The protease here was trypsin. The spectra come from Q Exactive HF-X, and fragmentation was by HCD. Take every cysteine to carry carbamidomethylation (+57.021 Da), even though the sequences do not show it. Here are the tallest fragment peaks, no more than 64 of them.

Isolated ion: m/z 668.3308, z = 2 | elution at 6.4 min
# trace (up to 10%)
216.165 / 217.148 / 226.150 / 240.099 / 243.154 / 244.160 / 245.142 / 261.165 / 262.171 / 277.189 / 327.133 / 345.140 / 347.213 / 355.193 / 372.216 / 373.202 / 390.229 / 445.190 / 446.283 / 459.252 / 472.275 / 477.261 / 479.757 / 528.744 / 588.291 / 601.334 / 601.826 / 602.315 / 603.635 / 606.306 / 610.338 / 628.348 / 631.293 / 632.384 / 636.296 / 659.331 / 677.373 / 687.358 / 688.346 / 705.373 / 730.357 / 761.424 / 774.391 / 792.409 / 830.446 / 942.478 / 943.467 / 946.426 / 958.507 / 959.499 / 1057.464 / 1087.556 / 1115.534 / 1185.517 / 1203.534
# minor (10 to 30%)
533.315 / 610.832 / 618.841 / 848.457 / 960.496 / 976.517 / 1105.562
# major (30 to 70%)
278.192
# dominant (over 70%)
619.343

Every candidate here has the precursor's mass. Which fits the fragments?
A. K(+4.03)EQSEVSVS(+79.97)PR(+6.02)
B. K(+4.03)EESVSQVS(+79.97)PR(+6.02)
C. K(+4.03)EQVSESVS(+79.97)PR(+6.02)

K(+4.03)EQSEVSVS(+79.97)PR(+6.02), labeled A.

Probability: 99%
Matched peaks:
244.16  b2-H2O
245.14  b2-NH3
261.17  y2-NH3
262.17  b2
278.19  y2
327.13  internal EQS-H2O
345.14  internal EQS
347.21  y3-H3PO4
372.22  b3-H2O
373.20  b3-NH3
390.23  b3
445.19  y3
446.28  y4-H3PO4
459.25  b4-H2O
477.26  b4
528.74  y9-H2O++
533.32  y5-H3PO4
588.29  b5-H2O
606.31  b5
619.34  precursor-H3PO4++
631.29  y5
632.38  y6-H3PO4
659.33  precursor-H2O++
677.37  a6
687.36  b6-H2O
688.35  b6-NH3
705.37  b6
730.36  y6
761.42  y7-H3PO4
774.39  b7-H2O
792.41  b7
848.46  y8-H3PO4
946.43  y8
960.50  b9-H3PO4
976.52  y9-H3PO4
1057.46  y9-NH3
1105.56  y10-H3PO4
1185.52  y10-H2O
1203.53  y10